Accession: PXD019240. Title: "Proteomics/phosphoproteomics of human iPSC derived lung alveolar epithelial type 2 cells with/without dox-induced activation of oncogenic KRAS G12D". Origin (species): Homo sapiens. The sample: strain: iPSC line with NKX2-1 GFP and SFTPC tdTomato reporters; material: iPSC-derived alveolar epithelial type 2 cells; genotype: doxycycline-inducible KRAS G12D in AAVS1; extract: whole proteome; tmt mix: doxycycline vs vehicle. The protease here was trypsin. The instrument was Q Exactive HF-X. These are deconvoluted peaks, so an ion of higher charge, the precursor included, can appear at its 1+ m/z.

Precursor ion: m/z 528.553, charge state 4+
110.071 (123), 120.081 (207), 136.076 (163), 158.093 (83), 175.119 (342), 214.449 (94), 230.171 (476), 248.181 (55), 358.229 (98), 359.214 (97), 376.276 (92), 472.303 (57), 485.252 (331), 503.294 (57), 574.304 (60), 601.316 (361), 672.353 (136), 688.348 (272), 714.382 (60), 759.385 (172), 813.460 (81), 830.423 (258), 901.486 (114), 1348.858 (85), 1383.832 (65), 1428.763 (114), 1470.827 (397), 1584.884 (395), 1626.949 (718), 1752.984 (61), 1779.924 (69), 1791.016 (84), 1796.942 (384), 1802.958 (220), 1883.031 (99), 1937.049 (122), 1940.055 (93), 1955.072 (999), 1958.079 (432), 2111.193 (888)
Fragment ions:
m/z 120.081: immonium F
m/z 136.076: immonium Y
m/z 158.093: y1-NH3
m/z 175.119: y1
m/z 230.171: whole tag
m/z 359.214: b1
m/z 485.252: y3
m/z 1348.858: b5
m/z 1626.949: b7
m/z 1752.984: y9
m/z 2111.193: parent
Putative peptide: [+229.1629]-EFK[+229.1629]QK[+229.1629]YDYFR 90%
Mods: a TMT 6/10/11-plex tag on the N-terminus, a TMT 6/10/11-plex tag on K3 and a TMT 6/10/11-plex tag on K5
Bonds covered: 4 of 9
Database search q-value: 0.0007
Source protein: E3 ubiquitin-protein ligase NEDD4-like (NEDD4L, Q96PU5)
Protein's organism: Homo sapiens
Order taken from the database: F2-K5, Y6-D7, Y8-F9